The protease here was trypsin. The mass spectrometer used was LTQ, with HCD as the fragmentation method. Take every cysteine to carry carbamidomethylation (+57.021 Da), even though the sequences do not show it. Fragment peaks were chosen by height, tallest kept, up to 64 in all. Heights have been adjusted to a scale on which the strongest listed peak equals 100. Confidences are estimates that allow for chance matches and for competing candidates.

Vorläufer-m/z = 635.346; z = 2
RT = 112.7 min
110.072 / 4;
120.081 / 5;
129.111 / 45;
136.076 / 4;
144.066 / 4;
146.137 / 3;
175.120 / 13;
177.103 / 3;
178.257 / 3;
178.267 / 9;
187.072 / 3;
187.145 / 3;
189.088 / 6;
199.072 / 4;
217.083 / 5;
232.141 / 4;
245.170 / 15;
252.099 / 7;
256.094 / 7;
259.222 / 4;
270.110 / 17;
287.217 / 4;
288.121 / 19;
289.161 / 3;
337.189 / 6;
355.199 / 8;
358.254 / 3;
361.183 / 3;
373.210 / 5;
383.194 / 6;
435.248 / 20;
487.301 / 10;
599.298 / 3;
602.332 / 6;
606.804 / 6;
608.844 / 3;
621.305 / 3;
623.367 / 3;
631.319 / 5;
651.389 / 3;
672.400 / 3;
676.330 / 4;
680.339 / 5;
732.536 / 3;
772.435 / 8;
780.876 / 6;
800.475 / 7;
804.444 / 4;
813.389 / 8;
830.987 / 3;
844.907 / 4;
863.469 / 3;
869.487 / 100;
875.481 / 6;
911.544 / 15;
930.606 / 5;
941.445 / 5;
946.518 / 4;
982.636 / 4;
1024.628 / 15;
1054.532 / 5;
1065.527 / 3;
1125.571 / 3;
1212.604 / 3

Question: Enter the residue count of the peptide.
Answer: 13 amino acid residues.

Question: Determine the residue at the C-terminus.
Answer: The residue is arginine (R).

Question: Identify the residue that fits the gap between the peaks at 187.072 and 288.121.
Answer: The two peaks differ by 101.049; this matches threonine (T), residue mass 101.048.

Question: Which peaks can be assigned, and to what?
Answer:
* 869.49 = y9
* 435.25 = y9^2+
* 288.12 = b3
* 270.11 = b3-18
* 175.12 = y1
* 487.30 = y5
* 772.44 = y8
* 383.19 = b4-18
* 602.33 = y6
* 187.07 = b2

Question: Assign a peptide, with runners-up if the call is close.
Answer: EGTIPGIDAGALR, probability 0.99
Probable co-eluting peptide: DTGASNFSALQHDLSEGR/3 at m/z 635.63, with b2 217.08, y2 232.14, y3 361.18, y6 676.33, y7 813.39, y8 941.45, y9 1054.53, y10 1125.57, y11 1212.60